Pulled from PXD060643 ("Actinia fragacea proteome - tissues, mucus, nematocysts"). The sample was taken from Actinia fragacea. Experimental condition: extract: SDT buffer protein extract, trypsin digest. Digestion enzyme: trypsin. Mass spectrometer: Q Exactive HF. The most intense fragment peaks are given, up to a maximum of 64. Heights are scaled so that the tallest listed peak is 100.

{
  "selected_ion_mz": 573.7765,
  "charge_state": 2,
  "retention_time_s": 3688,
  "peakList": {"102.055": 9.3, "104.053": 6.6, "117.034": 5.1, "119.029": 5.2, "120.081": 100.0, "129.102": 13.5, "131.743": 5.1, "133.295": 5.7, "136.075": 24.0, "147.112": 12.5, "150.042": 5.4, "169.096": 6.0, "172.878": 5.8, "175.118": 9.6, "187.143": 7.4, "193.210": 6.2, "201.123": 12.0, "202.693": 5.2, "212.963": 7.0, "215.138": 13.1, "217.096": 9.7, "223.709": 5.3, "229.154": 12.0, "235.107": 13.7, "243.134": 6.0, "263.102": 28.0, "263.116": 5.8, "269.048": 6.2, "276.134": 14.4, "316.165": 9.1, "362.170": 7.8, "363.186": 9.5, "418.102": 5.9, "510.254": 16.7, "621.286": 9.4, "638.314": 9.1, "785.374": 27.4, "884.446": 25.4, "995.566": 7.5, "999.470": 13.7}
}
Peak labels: 147.112 y1, 363.186 y3, 510.254 y4, 638.314 y5, 785.374 y6, 884.446 y7, 999.470 y8, 263.102 b2, 362.170 b3, 129.102 y1-H2O, 621.286 y5-NH3, 235.107 a2, 276.134 int(FQ), 120.081 imm(F)
Best match: FDVFQFTDK
Match probability: 0.99
Monoisotopic mass: 1145.5393 Da | Error: -0.8 ppm | Bond coverage: 7 of 8 | Neutral mass: 1145.538 Da | Residues whose order the peaks leave open: T7-D8